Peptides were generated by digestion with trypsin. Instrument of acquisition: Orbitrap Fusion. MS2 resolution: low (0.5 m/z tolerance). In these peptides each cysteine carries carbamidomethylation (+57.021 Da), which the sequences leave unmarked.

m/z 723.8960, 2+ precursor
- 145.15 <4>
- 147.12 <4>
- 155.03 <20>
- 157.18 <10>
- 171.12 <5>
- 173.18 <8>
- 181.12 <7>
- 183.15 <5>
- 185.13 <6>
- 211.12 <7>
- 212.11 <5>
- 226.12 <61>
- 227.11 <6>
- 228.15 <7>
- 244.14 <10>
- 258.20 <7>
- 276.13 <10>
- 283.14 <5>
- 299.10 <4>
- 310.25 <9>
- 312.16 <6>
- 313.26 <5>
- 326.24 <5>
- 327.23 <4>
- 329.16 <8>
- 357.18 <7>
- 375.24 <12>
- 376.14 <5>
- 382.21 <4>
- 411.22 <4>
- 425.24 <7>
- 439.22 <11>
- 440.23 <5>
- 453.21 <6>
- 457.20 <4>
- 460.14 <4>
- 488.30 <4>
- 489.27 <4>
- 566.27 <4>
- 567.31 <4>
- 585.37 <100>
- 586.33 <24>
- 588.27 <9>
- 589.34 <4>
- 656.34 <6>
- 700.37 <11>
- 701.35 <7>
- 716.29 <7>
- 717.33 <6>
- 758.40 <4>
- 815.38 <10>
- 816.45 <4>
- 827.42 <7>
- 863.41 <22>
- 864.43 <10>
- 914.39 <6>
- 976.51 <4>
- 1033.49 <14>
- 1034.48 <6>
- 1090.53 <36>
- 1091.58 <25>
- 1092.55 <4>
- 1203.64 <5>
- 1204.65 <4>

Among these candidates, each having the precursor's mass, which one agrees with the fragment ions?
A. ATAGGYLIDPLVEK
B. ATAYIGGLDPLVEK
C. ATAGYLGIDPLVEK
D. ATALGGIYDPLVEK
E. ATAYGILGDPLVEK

D, ATALGGIYDPLVEK.

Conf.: 99%
Fragment ions: y_1 at 147.12; y_2 at 276.13; y_3 at 375.24; y_4 at 488.30; y_5 at 585.37; y_6 at 700.37; y_7 at 863.41; y_8 at 976.51; y_9 at 1033.49; y_10 at 1090.53; y_11 at 1203.64; b_2 at 173.18; b_3 at 244.14; y_2-H2O at 258.20; b_2-H2O at 155.03; b_3-H2O at 226.12; b_6-H2O at 453.21; b_7-H2O at 566.27; a_2 at 145.15; a_4 at 329.16; y_5 13C at 586.33; y_6 13C at 701.35; y_7 13C at 864.43; y_9 13C at 1034.48; y_10 13C at 1091.58; y_11 13C at 1204.65